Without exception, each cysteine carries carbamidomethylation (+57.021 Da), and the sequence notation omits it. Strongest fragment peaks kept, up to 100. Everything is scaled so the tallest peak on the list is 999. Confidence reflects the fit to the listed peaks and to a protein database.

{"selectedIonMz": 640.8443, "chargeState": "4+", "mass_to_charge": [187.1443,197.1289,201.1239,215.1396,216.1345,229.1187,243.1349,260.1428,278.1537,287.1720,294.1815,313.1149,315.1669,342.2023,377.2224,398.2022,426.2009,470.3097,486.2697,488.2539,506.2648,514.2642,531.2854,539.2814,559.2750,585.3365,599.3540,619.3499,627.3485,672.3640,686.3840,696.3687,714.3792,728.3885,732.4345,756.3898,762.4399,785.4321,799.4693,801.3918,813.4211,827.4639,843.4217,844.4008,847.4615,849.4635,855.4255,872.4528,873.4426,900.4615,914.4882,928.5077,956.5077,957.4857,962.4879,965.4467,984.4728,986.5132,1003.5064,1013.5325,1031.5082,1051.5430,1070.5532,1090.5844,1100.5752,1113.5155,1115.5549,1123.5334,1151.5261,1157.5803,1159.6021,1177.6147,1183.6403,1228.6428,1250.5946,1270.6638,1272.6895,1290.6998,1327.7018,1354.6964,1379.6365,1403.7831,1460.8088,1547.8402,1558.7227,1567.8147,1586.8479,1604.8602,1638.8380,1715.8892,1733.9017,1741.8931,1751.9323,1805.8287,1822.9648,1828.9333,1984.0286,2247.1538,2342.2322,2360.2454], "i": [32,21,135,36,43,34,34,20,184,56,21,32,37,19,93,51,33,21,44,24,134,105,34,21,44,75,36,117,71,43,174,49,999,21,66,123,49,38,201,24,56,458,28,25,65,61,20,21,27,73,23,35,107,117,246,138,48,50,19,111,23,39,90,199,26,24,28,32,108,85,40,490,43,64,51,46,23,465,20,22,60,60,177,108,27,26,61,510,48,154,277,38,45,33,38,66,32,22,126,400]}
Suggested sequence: SLLRDEIEGSGILSKDDIIEVMK - confident, 99%
Calculated mass: 2559.3466 Da | Precursor error: +0.6 ppm | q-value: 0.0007 | Order not shown by the fragments: S1-L2, M22-K23
Peaks accounted for:
278.1537  y2
377.2224  y3
506.2648  y4
619.3499  y5
732.4345  y6
847.4615  y7
962.4879  y8
1090.5844  y9
1177.6147  y10
1290.6998  y11
1403.7831  y12
1460.8088  y13
1547.8402  y14
1604.8602  y15
1733.9017  y16
2247.1538  y20
2360.2454  y21
201.1239  b2
470.3097  b4
585.3365  b5
714.3792  b6
827.4639  b7
956.5077  b8
1013.5325  b9
1157.5803  b11
1270.6638  b12
1828.9333  b17
260.1428  y2-H2O
488.2539  y4-H2O
1159.6021  y10-H2O
1272.6895  y11-H2O
1586.8479  y15-H2O
1715.8892  y16-H2O
2342.2322  y21-H2O
1228.6428  y22-NH3^2
696.3687  b6-H2O
686.3840  a6
799.4693  a7
928.5077  a8
215.1396  internal-EI-CO
216.1345  internal-SK
229.1187  internal-DI
243.1349  internal-EI
315.1669  internal-GSGI
342.2023  internal-DII
514.2642  internal-LRDE

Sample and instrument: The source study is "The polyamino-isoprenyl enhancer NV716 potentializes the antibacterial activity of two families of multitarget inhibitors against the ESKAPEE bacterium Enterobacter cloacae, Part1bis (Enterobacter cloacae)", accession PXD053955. The analysed material came from Enterobacter cloacae. Conditions of this sample: strain: ATCC 23355; material: cell lysate; extract: streptavidin enrichment of click-labelled proteins. The protease here was trypsin. Source instrument: Q Exactive Plus. Fragment peaks have been charge-reduced to 1+ wherever their charge could be determined.